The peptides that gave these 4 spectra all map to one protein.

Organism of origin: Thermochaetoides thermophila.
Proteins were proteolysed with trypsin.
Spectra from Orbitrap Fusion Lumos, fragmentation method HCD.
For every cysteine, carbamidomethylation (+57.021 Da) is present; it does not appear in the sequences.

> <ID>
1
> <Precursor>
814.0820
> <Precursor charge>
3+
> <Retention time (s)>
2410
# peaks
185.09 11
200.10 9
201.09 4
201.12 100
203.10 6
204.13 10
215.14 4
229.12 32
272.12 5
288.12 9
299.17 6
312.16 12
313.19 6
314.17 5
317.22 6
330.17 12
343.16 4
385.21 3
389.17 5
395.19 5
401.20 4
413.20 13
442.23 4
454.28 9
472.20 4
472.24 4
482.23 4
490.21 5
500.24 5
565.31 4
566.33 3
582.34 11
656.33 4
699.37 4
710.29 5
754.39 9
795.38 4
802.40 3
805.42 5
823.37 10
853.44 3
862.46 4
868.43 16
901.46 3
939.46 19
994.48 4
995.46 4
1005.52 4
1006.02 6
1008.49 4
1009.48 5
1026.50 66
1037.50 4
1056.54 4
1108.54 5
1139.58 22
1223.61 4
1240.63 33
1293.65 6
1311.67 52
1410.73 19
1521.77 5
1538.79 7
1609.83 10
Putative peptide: DITTSAEIAQVATISANGDQHIGK (confident)
Assigned peaks: 185.09 int(TT-H2O), 200.10 int(AQ), 201.09 int(AE), 201.12 a2, 203.10 int(TT), 204.13 y2, 215.14 int(IT), 229.12 b2, 288.12 int(SAE), 299.17 int(AQV), 312.16 b3-H2O, 313.19 int(IAQ), 314.17 int(AEI), 317.22 y3, 330.17 b3, 385.21 int(AEIA), 389.17 int(TSAE), 401.20 int(SAEI), 413.20 b4-H2O, 442.23 int(EIAQ), 454.28 y4, 500.24 b5-H2O, 565.31 y5-NH3, 582.34 y5, 656.33 y13++, 754.39 y7, 805.42 y16++, 853.44 y17-NH3++, 868.43 y8, 939.46 y9, 1005.52 y20++, 1006.02 y20++ isotope, 1008.49 y10-H2O, 1009.48 y10-NH3, 1026.50 y10, 1139.58 y11, 1223.61 y12-NH3, 1240.63 y12, 1293.65 y13-H2O, 1311.67 y13, 1410.73 y14, 1521.77 y15-NH3, 1538.79 y15, 1609.83 y16

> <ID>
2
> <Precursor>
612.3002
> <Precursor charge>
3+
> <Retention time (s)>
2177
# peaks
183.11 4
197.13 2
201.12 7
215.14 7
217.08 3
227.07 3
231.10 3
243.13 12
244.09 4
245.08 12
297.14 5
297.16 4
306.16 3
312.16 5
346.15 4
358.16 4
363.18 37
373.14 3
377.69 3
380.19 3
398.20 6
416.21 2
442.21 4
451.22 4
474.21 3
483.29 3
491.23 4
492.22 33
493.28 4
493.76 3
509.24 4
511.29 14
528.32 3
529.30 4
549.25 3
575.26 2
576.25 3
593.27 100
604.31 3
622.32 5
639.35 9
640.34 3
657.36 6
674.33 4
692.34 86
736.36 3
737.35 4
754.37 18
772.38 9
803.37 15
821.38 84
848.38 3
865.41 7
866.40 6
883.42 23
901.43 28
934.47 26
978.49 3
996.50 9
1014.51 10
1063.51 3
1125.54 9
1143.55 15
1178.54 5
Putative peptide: EGKTLQDELEVTEGMR (confident)
Assigned peaks: 183.11 int(VT-H2O), 197.13 int(TL-H2O), 201.12 int(VT), 215.14 int(TL), 217.08 int(DE-CO), 227.07 int(DE-H2O), 231.10 int(TE), 243.13 int(EL), 244.09 int(QD), 245.08 int(DE), 297.14 y5++, 297.16 b3-H2O, 306.16 y2, 346.15 y3-NH3, 358.16 int(DEL), 363.18 y3, 373.14 int(QDE), 377.69 b7-H2O++, 398.20 b4-H2O, 416.21 b4, 442.21 b8-H2O++, 451.22 b8++, 474.21 y4-H2O, 492.22 y4, 511.29 b5-H2O, 529.30 b5, 575.26 y5-H2O, 576.25 y5-NH3, 593.27 y5, 639.35 b6-H2O, 657.36 b6, 674.33 y6-H2O, 692.34 y6, 754.37 b7-H2O, 772.38 b7, 803.37 y7-H2O, 821.38 y7, 883.42 b8-H2O, 901.43 b8, 934.47 y8, 996.50 b9-H2O, 1014.51 b9, 1063.51 y9, 1125.54 b10-H2O, 1143.55 b10, 1178.54 y10

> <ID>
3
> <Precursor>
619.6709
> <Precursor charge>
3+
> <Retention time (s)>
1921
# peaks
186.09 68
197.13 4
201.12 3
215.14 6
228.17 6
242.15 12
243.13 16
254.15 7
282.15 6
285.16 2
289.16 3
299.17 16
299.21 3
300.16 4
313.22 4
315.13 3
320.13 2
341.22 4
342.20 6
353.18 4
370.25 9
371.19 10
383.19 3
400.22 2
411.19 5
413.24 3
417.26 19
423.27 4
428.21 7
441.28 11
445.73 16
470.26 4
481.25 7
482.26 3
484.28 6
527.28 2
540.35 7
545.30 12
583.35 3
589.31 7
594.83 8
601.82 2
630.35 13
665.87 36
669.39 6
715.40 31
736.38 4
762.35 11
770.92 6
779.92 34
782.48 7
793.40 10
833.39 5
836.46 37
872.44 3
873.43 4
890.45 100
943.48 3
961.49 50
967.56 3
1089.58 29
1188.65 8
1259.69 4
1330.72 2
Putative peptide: GQLEVAAVKAPGFGDNRK (confident)
Assigned peaks: 186.09 b2, 215.14 int(LE-CO), 228.17 int(VK), 242.15 int(QL), 243.13 int(LE), 282.15 b3-NH3, 299.17 b3, 299.21 int(AVK), 300.16 int(EVA), 341.22 int(VAAV), 342.20 int(LEV), 353.18 int(QLE-H2O), 370.25 int(AAVK), 371.19 int(QLE), 400.22 a4, 411.19 b4-NH3, 413.24 int(LEVA), 417.26 y3, 428.21 b4, 445.73 y8++, 470.26 int(QLEV), 481.25 y9++, 527.28 b5, 545.30 y10++, 589.31 y5, 594.83 y11++, 630.35 y12++, 665.87 y13++, 715.40 y14++, 736.38 y6, 770.92 y15-H2O++, 779.92 y15++, 793.40 y7, 836.46 y16++, 872.44 y8-H2O, 873.43 y8-NH3, 890.45 y8, 943.48 y9-H2O, 961.49 y9, 967.56 b10, 1089.58 y10, 1188.65 y11, 1259.69 y12, 1330.72 y13

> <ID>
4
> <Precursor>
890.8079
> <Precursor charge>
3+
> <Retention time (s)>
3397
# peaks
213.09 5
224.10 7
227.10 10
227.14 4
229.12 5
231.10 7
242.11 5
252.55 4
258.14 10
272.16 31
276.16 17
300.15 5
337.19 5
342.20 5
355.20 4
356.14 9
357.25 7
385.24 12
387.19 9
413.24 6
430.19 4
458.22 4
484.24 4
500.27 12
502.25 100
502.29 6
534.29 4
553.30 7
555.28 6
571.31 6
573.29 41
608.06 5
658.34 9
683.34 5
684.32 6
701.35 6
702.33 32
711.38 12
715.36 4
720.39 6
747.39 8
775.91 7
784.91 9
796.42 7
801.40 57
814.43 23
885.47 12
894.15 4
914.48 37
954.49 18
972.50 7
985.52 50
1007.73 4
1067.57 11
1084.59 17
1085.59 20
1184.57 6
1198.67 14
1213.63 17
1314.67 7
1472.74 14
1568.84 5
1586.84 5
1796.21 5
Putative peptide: TGLIDASGVASLLGTTEVAIVEAPEEK (confident)
Assigned peaks: 213.09 int(TE-H2O), 227.10 int(PE), 229.12 int(ID), 231.10 int(TE), 258.14 y2-H2O, 272.16 b3, 276.16 y2, 300.15 int(IDA), 342.20 int(LID), 356.14 int(PEE), 357.25 a4, 385.24 b4, 387.19 y3-H2O, 413.24 int(LIDA), 484.24 y4-H2O, 500.27 b5, 502.25 y4, 553.30 b6-H2O, 555.28 y5-H2O, 571.31 b6, 573.29 y5, 658.34 b7, 684.32 y6-H2O, 702.33 y6, 715.36 b8, 784.91 y15-NH3++, 796.42 b9-H2O, 801.40 y7, 814.43 b9, 885.47 b10, 914.48 y8, 954.49 b11-H2O, 972.50 b11, 985.52 y9, 1067.57 b12-H2O, 1084.59 y10, 1085.59 b12, 1198.67 b13, 1213.63 y11, 1314.67 y12, 1472.74 y14, 1586.84 b17

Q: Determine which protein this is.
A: Mitochondrial heat shock protein 60-like protein (CTHT_0006080, G0RYB3, Chaetomium thermophilum).

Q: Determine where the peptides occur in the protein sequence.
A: DITTSAEIAQVATISANGDQHIGK (163-186), EGKTLQDELEVTEGMR (205-220), GQLEVAAVKAPGFGDNRK (295-312), TGLIDASGVASLLGTTEVAIVEAPEEK (533-559).

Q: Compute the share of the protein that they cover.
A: Of 575 residues, they cover 85 (15%).